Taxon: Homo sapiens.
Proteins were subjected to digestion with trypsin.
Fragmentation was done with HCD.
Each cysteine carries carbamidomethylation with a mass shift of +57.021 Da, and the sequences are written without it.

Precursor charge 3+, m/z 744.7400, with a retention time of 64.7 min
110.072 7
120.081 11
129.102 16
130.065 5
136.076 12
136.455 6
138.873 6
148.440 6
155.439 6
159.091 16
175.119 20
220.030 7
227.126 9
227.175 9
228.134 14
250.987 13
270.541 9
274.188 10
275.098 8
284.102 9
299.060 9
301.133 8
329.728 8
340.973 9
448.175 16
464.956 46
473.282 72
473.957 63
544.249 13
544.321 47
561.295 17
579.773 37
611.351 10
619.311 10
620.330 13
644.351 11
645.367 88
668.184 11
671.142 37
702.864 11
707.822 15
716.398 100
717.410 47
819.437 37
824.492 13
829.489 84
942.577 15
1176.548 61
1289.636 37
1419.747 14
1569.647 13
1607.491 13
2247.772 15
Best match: KLDEQQEFSAIILATAGLQR isolated at M+1
Estimated probability: 90%
Mods: none
Elemental formula: C98H163N27O32
Calculated mass: 2230.1957 Da
Explained intensity: 48%
Precursor neutral mass: 2231.198 Da (M+1 peak)
Stretches of unproven order: K1-A10, G17-Q19
Peak assignments: 120.081 (imm(F)); 175.119 (y1+); 227.175 (internal II); 473.282 (y4+); 544.321 (y5+); 579.773 (b10-H2O++); 645.367 (y6+); 716.398 (y7+); 829.489 (y8+); 942.577 (y9+); 1176.548 (b10+); 1289.636 (b11+)